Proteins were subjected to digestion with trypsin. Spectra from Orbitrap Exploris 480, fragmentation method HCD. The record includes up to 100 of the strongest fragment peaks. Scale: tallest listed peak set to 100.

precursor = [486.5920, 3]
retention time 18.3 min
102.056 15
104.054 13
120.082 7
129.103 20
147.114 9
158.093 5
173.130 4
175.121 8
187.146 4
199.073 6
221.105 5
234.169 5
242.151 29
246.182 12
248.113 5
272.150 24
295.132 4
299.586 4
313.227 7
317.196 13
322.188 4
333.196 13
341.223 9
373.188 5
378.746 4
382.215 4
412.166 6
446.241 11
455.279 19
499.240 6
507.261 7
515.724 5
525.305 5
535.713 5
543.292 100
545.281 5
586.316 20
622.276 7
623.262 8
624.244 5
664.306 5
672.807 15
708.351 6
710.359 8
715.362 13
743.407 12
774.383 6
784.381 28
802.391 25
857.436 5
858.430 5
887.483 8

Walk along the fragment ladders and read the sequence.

The precursor at m/z 486.5920, charge 3+, has a neutral mass of 1456.754 Da.

y ladder (C-terminus first), start = water + proton (19.018):
y1 175.121: +156.103 = R
y3 317.196: +142.075 = maybe A + A
y4 446.241: +129.045 = E
y5 543.292: +97.051 = P
y7 743.407: +200.115 = tentatively L/I + S, or T + V, order unknown
Gap from the last y ion to MH+: 714.35 = a gap that this step does not resolve

The b-ion series, read from the N-terminus, with a start of 1.007 (one proton):
b? 455.279: +454.272 = a gap that this step does not resolve
b? 586.316: +131.037 = M
b? 715.362: +129.046 = E
b? 802.391: +87.029 = S

b 802.391 plus y 543.292 differs from the neutral mass plus two protons by 113.09 = L/I

Combined: {454.272}MESLPE{142.075}R. These steps give only the mass of each gap. L stands for leucine or isoleucine, which have the same mass.

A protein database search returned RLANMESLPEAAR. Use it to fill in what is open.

Gap 454.272 -> RLAN (454.265)
Gap 142.075 -> AA (142.074)
The whole peptide comes to 1456.746 Da, against 1456.754 measured.

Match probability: 99%
Peak assignments:
543.292: y5
784.381: b7-H2O
802.391: b7
272.150: y5^2+
586.316: b5
455.279: b4
102.056: E immonium
317.196: y3
104.054: M immonium
715.362: b6
743.407: y7
446.241: y4
175.121: y1
158.093: y1-NH3